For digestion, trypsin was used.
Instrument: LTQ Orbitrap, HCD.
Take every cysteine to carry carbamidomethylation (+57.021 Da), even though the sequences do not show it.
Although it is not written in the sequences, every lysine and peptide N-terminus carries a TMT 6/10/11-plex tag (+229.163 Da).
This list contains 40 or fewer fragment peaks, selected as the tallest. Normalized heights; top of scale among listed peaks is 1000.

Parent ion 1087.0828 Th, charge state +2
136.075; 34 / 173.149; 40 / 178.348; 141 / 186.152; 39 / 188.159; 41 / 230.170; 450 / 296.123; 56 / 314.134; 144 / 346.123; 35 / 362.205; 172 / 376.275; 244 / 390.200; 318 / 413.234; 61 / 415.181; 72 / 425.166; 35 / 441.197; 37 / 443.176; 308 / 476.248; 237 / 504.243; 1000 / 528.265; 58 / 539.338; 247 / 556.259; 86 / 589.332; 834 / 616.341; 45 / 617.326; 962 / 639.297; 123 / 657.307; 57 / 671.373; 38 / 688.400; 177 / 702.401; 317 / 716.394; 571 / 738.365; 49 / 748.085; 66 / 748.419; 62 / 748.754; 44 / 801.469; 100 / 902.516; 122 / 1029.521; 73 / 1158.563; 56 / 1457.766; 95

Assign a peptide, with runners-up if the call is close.
CNLVPTDEITVYYK
Posterior probability: 99%

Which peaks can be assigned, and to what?
| m/z | ion |
|---|---|
| 504.243 | b2 |
| 617.326 | b3 |
| 589.332 | a3 |
| 716.394 | b4 |
| 230.170 | intact tag |
| 390.200 | b1 |
| 702.401 | y3 |
| 443.176 | internal PTDE |
| 539.338 | y2 |
| 376.275 | y1 |
| 476.248 | a2 |
| 688.400 | a4 |
| 362.205 | a1 |
| 314.134 | internal PTD |
| 902.516 | y5 |
| 801.469 | y4 |
| 1457.766 | y10 |
| 556.259 | internal PTDEI |
| 1029.521 | b7 |
| 657.307 | internal PTDEIT |
| 296.123 | internal PTD-H2O |
| 1158.563 | b8 |
| 346.123 | internal TDE |
| 136.075 | Y immonium |

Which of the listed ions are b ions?
b1, b2, b3, b4, b7 and b8.

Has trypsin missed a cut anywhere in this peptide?
Missed cleavages: none.